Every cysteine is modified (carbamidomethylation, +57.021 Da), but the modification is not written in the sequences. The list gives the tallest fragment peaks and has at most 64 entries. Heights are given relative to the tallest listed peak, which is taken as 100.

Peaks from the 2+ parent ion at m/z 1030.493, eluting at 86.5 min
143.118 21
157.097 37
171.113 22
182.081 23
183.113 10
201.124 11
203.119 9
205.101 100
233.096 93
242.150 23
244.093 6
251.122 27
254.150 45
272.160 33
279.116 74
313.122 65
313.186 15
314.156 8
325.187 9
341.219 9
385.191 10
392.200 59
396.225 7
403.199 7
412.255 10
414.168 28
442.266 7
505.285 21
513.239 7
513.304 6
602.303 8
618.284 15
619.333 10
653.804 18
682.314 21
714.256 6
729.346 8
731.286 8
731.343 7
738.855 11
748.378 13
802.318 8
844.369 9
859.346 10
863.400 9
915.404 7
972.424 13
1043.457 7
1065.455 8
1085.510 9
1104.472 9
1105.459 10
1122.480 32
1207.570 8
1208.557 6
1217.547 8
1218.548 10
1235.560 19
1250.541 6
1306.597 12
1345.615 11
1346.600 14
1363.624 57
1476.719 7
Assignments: GI-CO internal = 143.118; GI internal = 171.113; y1+ = 182.081; VT-H2O internal = 183.113; VT internal = 201.124; TM-CO internal = 205.101; TM internal = 233.096; GIA internal = 242.150; NE internal = 244.093; a2+ = 251.122; AVT-H2O internal = 254.150; AVT internal = 272.160; b2+ = 279.116; y2+ = 313.122; AGIA internal = 313.186; IIN internal = 341.219; b3+ = 392.200; AVTM internal = 403.199; y3+ = 414.168; b4+ = 505.285; y4+ = 513.239; b5-NH3+ = 602.303; b5+ = 619.333; b6-NH3+ = 731.343; b6+ = 748.378; b7+ = 863.400; b9+ = 1065.455; b10-H2O+ = 1104.472; b10-NH3+ = 1105.459; b10+ = 1122.480; a11+ = 1207.570; a11+ 13C = 1208.557; b11-H2O+ = 1217.547; b11-NH3+ = 1218.548; b11+ = 1235.560; b12+ = 1306.597; b13-H2O+ = 1345.615; b13-NH3+ = 1346.600; b13+ = 1363.624; b14+ = 1476.719
Top candidate: FMIINEDSDGIAGIAVTMY, firm, 99%
Chemical formula: C91H142N20O30S2 | Source protein: Uncharacterized protein (GPY51_05945, A0A6L9JHU2) | Organism: Photorhabdus laumondii | Residues whose order the peaks leave open: F1-M2, S8-D9

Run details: Material from Photorhabdus laumondii was analysed. Proteins were subjected to digestion with trypsin. MS used: Q Exactive.